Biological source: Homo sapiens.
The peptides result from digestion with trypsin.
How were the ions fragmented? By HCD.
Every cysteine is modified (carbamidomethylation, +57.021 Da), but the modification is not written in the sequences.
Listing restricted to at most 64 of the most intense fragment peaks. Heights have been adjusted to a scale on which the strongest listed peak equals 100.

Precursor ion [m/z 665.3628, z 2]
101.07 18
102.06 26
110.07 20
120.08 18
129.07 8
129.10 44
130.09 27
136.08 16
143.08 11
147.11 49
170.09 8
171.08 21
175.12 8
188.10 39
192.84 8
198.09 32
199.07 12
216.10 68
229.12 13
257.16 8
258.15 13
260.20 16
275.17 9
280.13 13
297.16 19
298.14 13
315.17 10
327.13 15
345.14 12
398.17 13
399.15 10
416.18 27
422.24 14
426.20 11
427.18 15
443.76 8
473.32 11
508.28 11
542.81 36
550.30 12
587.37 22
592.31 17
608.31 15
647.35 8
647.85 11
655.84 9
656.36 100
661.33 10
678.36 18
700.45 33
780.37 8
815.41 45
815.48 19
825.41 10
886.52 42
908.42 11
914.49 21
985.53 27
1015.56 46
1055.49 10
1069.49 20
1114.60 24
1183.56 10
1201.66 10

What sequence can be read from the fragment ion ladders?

Since the precursor at m/z 665.3628 has charge 2+, its neutral mass is 1328.711 Da.

Beginning at water plus a proton (19.018), read the y ions from the C-terminus:
y1 147.11: +128.09 = K
y ion 473.32: +326.21 = an unassigned stretch
y ion 587.37: +114.05 = N
y ion 700.45: +113.08 = L/I
y ion 815.48: +115.03 = D
y ion 886.52: +71.04 = A
y ion 1015.56: +129.04 = E
y ion 1201.66: +186.10 = a gap (could be S + V, in either order)
From the end of the y ladder to the whole peptide (MH+): 128.06 = Q

Here is the b series, read from the N-terminus and starting from a proton (1.007):
b2 216.10: +215.09 = a gap (could be N + T, or Q + S, in either order)
b3 315.17: +99.07 = V

From b 216.10, y 1201.66 and the neutral mass: 87.03 = S

Reading, N- to C-terminus: QSVEADLN<326.21>K (unresolved stretches are given as masses). L = Leu or Ile.

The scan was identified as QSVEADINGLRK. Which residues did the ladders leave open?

326.21: GLR, 326.207 by calculation
Peptide mass: 1328.705 Da (calculated).

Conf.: 99%
Peak labels: 656.36: p-H2O 2+, 216.10: b2, 147.11: y1, 1015.56: y9, 129.10: y1-H2O, 886.52: y8, 188.10: a2, 700.45: y6, 198.09: b2-H2O, 130.09: y1-NH3, 102.06: imm E, 587.37: y5, 815.48: y7, 297.16: b3-H2O, 101.07: a1, 592.31: b11 2+, 427.18: b4-NH3, 229.12: int VE, 298.14: b3-NH3, 199.07: b2-NH3, 508.28: y9 2+, 473.32: y4, 426.20: b4-H2O, 315.17: b3, 1201.66: y11, 443.76: y8 2+